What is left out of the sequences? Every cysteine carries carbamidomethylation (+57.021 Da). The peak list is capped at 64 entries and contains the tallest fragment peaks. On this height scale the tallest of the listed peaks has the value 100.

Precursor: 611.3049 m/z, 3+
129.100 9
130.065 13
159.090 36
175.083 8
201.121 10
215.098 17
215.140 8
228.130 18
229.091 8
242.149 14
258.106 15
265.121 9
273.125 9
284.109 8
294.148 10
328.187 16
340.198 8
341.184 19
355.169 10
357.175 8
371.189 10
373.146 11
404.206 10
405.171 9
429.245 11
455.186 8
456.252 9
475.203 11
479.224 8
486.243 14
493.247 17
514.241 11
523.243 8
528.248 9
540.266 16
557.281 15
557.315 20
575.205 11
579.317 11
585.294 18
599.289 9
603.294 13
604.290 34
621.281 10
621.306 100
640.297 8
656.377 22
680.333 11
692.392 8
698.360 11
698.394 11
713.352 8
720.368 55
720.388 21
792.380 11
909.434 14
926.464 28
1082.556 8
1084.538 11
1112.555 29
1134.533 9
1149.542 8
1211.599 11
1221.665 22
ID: VDLQEINNWVQAQM[Oxidation]K
Estimated probability: 0.99
Modified residues: oxidation on M14
Theoretical neutral mass: 1830.8934 Da
Measured neutral mass: 1830.893 Da
Stretches of unproven order: V1-L3, A12-Q13, M14-K15
Marked peaks: y5 = 621.306; y6 = 720.368; Imm-W = 159.090; b9 = 1112.555; b8 = 926.464; y6-CH4SO = 656.377; b5 = 585.294; y4 = 493.247; b3 = 328.187; b8-NH3 = 909.434; y11-NH3++ = 680.333; y4-CH4SO = 429.245; b6 = 698.360; int NNWV = 514.241; a9 = 1084.538; b10 = 1211.599; y2 = 294.148; b4 = 456.252; y9 = 1134.533; int DLQ = 357.175

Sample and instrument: Organism(s): Mus musculus. Sample details: strain: C57BL/6J; material: periodontal ligament, distal side (tension); treatment: orthodontic tooth movement (Ni-Ti coil spring, 25 gf); time: 14 days. Proteins were subjected to digestion with trypsin. Recorded on TripleTOF 5600.